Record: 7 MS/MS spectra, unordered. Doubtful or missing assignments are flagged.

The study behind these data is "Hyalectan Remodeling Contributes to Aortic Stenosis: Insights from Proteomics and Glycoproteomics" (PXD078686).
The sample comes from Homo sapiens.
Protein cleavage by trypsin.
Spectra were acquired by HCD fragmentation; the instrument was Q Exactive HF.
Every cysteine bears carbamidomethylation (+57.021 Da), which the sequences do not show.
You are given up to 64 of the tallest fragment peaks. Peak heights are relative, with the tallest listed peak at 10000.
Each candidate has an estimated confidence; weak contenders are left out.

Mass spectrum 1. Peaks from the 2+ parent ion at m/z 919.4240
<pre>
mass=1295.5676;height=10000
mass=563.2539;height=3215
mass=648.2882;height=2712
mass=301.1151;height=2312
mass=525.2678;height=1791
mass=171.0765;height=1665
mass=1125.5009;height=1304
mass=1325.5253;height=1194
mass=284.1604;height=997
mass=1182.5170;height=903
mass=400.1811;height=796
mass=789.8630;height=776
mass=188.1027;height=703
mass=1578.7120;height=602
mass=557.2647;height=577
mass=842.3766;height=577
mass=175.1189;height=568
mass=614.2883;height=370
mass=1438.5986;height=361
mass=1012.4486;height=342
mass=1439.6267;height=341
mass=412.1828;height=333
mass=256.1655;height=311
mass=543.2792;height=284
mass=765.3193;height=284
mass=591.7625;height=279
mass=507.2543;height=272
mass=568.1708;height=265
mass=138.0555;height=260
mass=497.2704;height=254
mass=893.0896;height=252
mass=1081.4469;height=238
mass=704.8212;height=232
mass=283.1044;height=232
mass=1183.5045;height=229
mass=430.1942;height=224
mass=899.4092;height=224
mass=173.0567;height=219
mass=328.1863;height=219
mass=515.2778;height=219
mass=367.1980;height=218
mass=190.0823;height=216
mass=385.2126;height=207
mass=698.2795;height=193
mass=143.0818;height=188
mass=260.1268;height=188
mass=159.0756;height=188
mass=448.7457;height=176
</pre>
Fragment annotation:
  175.1189 y1 +R
  557.2647 y5
  614.2883 y6 +G
  842.3766 y8 +PM
  899.4092 y9 +G
  1012.4486 y10 +P[Oxidation]
  1125.5009 y11 +P[Oxidation]
  563.2539 y11++
  1182.5170 y12 +G
  591.7625 y12++
  1295.5676 y13 +P[Oxidation]
  648.2882 y13++
  704.8212 y14++ +L
  1578.7120 y16 +P[Oxidation]G
  789.8630 y16++
  159.0756 b2 +TG
  260.1268 b3 +T
  430.1942 b5 +P[Oxidation]G
  543.2792 b6 +L
  412.1828 b5-H2O
  525.2678 b6-H2O
  515.2778 a6
  143.0818 int. P[Oxidation]G-CO
  171.0765 int. P[Oxidation]G
  173.0567 int. GD
  284.1604 int. P[Oxidation]GL
Proposed sequence: TGTP[Oxidation]GLP[Oxidation]GP[Oxidation]P[Oxidation]GPMGPP[Oxidation]GDR
Probability: 70%
Other contenders: none found

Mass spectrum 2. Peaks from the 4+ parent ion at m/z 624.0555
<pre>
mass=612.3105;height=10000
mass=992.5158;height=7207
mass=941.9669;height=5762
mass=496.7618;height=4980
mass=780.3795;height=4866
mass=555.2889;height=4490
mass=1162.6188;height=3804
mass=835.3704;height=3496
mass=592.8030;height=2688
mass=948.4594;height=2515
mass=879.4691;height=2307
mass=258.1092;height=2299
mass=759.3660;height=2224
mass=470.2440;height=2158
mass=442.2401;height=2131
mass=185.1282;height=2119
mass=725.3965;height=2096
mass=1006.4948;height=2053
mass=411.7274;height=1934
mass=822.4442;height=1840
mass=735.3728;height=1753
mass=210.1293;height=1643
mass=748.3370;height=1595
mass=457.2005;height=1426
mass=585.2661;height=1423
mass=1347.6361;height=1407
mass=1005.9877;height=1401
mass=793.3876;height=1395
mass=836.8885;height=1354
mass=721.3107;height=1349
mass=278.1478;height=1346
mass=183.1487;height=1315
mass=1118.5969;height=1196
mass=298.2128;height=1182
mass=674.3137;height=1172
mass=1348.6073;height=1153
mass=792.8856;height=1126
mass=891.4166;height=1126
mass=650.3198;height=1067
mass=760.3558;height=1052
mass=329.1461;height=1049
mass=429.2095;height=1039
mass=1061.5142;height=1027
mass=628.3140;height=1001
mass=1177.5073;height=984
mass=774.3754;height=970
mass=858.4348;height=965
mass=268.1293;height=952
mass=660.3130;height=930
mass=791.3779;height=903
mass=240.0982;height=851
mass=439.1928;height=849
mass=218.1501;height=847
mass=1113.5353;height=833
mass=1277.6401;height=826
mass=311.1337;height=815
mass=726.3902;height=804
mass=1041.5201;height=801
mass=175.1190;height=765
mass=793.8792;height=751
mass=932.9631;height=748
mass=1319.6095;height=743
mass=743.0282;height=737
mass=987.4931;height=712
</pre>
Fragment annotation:
  175.1190 y1 +R
  442.2401 y4 +P[Oxidation]GP
  555.2889 y5 +P[Oxidation]
  278.1478 y5++
  612.3105 y6 +G
  725.3965 y7 +I
  822.4442 y8 +P
  411.7274 y8++
  879.4691 y9 +G
  992.5158 y10 +P[Oxidation]
  496.7618 y10++
  780.3795 y25+++
  628.3140 y13-H2O++
  674.3137 b16-NH3++
  268.1293 int. GPP[Oxidation]
Proposed sequence: GPVGPSGPP[Oxidation]GKDGTSGHP[Oxidation]GPIGP[Oxidation]P[Oxidation]GPR
Probability: 30%
Other contenders: none found

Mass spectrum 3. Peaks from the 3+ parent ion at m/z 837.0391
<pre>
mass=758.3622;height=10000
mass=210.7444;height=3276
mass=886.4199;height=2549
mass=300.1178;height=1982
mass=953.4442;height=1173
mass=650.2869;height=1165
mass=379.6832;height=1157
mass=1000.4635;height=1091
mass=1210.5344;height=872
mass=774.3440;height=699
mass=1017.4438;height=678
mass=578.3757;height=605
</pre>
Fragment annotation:
  758.3622 y7
  379.6832 y7++
  886.4199 y9 +GA
  1000.4635 y10 +N
  650.2869 y13++ +P[Oxidation]GE
  1210.5344 b14
  300.1178 int. GEP[Oxidation]
Proposed sequence: GDAGPAGP[Oxidation]KGEP[Oxidation]GSP[Oxidation]GENGAP[Oxidation]GQMGPR
Probability: 15%
Other contenders: GDAGP[Oxidation]AGPKGEP[Oxidation]GSP[Oxidation]GENGAP[Oxidation]GQMGPR (15%)
The site of the modification is ambiguous.

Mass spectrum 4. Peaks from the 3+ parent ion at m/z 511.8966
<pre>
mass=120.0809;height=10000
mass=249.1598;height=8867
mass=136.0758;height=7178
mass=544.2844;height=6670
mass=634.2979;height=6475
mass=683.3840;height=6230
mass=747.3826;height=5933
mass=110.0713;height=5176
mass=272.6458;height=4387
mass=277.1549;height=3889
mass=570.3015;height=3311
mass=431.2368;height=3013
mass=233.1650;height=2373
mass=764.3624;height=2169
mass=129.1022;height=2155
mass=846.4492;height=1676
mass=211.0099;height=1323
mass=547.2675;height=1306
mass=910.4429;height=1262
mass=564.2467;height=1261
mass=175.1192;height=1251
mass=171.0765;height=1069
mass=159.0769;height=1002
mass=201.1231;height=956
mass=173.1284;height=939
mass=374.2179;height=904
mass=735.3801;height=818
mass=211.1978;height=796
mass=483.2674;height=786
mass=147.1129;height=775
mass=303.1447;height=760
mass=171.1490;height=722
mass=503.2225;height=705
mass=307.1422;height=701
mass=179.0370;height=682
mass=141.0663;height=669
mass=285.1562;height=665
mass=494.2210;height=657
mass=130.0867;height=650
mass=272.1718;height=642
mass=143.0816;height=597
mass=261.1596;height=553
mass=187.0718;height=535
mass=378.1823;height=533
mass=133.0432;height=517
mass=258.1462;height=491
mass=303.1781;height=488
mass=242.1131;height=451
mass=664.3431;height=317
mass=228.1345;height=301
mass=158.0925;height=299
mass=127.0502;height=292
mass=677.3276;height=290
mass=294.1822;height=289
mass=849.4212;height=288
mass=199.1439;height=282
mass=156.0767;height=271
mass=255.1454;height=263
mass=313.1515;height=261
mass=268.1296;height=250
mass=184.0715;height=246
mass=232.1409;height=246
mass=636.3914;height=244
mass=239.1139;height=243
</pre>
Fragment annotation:
  175.1192 y1 +R
  232.1409 y2 +G
  303.1781 y3 +A
  374.2179 y4 +A
  431.2368 y5 +G
  544.2844 y6 +P[Oxidation]
  272.6458 y6++
  849.4212 y9 +TGF
  158.0925 y1-NH3
  242.1131 int. P[Oxidation]GA
  268.1296 int. GPP[Oxidation]
  313.1515 int. P[Oxidation]GAA
  120.0809 immonium F
Proposed sequence: GDGGPP[Oxidation]GMTGFP[Oxidation]GAAGR
Probability: 30%
Other contenders: GDGGPPGM[Oxidation]TGFP[Oxidation]GAAGR (5%)
The site of the modification is ambiguous.

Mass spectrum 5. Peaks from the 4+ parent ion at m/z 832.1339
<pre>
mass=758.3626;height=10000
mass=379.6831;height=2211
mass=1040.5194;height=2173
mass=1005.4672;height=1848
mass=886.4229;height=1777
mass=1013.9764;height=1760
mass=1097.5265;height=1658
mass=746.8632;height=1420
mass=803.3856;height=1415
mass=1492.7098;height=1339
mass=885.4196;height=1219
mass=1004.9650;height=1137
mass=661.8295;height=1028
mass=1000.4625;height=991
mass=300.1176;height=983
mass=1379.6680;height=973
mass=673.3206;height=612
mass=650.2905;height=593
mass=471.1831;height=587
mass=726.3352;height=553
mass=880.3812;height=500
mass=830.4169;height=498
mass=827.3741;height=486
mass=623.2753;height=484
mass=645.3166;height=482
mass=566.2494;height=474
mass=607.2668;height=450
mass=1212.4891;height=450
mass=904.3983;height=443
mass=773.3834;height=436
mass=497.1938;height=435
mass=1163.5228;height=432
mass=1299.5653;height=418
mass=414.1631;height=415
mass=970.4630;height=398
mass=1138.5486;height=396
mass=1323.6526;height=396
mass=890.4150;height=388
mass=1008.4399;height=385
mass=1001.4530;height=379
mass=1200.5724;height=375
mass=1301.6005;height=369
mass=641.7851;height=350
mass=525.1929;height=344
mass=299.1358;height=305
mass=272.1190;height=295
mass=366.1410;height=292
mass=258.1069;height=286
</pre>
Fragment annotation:
  645.3166 y6
  758.3626 y7 +P[Oxidation]
  379.6831 y7++
  886.4229 y9 +GA
  1000.4625 y10 +N
  1299.5653 y13 +P[Oxidation]GE
  650.2905 y13++
  1005.4672 b11
  1301.6005 b15
  885.4196 b20++
  970.4630 b22++ +P[Oxidation]G
  1013.9764 b23++ +S
  1163.5228 b26++ +P[Oxidation]GE
  641.7851 y13-NH3++
  607.2668 b14-NH3++
  1004.9650 b23-H2O++
  258.1069 int. P[Oxidation]GS
  299.1358 int. P[Oxidation]GQ
  300.1176 int. GEP[Oxidation]
  414.1631 int. P[Oxidation]GEN
  471.1831 int. P[Oxidation]GENG
Proposed sequence: GFSGLDGAKGDAGPAGPKGEP[Oxidation]GSP[Oxidation]GENGAP[Oxidation]GQMGPR
Probability: 35%
Other contenders: none found

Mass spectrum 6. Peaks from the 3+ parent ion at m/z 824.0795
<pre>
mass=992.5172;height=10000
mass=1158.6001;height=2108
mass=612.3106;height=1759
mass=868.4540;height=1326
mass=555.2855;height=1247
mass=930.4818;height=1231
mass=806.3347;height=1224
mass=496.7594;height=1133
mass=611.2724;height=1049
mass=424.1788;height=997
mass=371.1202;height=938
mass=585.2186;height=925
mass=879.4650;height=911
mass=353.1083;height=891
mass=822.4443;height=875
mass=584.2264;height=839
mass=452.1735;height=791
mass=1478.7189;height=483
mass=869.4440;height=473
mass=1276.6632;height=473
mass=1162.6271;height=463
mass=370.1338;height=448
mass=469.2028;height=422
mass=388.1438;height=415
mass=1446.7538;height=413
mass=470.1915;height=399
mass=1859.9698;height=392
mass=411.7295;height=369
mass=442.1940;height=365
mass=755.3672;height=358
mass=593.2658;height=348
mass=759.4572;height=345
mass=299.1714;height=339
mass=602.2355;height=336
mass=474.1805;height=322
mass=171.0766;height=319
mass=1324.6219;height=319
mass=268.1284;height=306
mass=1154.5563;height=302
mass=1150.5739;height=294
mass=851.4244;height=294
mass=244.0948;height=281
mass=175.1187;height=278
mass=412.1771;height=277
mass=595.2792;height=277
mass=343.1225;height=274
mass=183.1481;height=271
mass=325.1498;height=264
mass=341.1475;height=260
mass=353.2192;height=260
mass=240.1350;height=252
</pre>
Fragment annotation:
  175.1187 y1 +R
  555.2855 y5
  612.3106 y6 +G
  822.4443 y8 +PI
  411.7295 y8++
  879.4650 y9 +G
  992.5172 y10 +P[Oxidation]
  496.7594 y10++
  1162.6271 y12 +GL
  1276.6632 y13 +N
  1446.7538 y15 +GL
  1859.9698 y19
  930.4818 y19++
  1150.5739 y25++
  171.0766 b2 +GP[Oxidation]
  268.1284 b3 +P
  325.1498 b4 +G
  412.1771 b5 +S
  611.2724 b8 +AGA
  1478.7189 b17
  595.2792 y6-NH3
  593.2658 b8-H2O
  240.1350 a3
  299.1714 int. P[Oxidation]GK
  341.1475 int. GP[Oxidation]P[Oxidation]G
Proposed sequence: GP[Oxidation]PGSAGAP[Oxidation]GKDGLNGLP[Oxidation]GPIGP[Oxidation]P[Oxidation]GPR
Probability: 20%
Other contenders: GP[Oxidation]PGSAGAP[Oxidation]GKDGLNGLP[Oxidation]GPIGPP[Oxidation]GP[Oxidation]R (20%); GPP[Oxidation]GSAGAP[Oxidation]GKDGLNGLP[Oxidation]GPIGP[Oxidation]P[Oxidation]GPR (15%); GPP[Oxidation]GSAGAP[Oxidation]GKDGLNGLP[Oxidation]GPIGPP[Oxidation]GP[Oxidation]R (15%)
The site of the modification is ambiguous.

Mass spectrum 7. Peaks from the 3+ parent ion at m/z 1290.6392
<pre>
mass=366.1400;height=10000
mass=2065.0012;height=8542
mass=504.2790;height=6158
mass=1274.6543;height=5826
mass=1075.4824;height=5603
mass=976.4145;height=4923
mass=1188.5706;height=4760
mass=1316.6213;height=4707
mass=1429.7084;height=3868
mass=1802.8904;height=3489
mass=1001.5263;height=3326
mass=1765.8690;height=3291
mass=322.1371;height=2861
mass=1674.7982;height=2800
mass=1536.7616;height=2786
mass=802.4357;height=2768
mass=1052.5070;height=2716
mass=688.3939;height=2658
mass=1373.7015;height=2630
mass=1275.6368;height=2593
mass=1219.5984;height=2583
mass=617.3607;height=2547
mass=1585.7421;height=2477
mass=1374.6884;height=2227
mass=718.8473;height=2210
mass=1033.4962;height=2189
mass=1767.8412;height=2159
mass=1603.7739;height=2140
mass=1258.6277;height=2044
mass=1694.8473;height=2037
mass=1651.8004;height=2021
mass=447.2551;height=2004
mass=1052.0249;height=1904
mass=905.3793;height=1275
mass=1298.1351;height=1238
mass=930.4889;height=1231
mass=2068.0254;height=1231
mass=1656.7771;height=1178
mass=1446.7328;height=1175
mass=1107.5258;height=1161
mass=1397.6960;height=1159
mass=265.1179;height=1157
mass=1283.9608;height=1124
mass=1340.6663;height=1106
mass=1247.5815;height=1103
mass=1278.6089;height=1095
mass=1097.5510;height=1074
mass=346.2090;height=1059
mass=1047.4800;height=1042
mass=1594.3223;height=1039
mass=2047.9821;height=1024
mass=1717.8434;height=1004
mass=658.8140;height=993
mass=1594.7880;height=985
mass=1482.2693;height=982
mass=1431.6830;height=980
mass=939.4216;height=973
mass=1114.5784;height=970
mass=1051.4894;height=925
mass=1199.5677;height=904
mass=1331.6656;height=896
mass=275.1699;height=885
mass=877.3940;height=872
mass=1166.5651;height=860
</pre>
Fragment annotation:
  275.1699 y2 +QK
  346.2090 y3 +A
  447.2551 y4 +T
  504.2790 y5 +G
  617.3607 y6 +L
  688.3939 y7 +A
  802.4357 y8 +N
  930.4889 y9 +Q
  1001.5263 y10 +A
  1274.6543 y12 +CL
  1373.7015 y13 +V
  1536.7616 y14 +Y
  1694.8473 y16 +GT
  1765.8690 y17 +A
  2065.0012 y20 +PSD
  1219.5984 y24++
  265.1179 b2 +TY
  322.1371 b3 +G
  905.3793 b8
  976.4145 b9 +A
  1075.4824 b10 +V
  1188.5706 b11 +L
  1316.6213 b12 +Q
  658.8140 b12++
  1429.7084 b13 +I
  1603.7739 b15 +SS
  1674.7982 b16 +A
  1802.8904 b17 +K
  1247.5815 b24++
  2047.9821 y20-NH3
  1331.6656 y26-NH3++
  1585.7421 b15-H2O
  1656.7771 b16-H2O
  1283.9608 precursor-NH3+++
Proposed sequence: TYGLMDSHAVLQISSAKPSDAGTYVCLAQNALGTAQK isolated at M+3
Probability: 99%
Other contenders: none found
From protein: Basement membrane-specific heparan sulfate proteoglycan core protein (HSPG2, P98160) | Position in protein: 3160-3196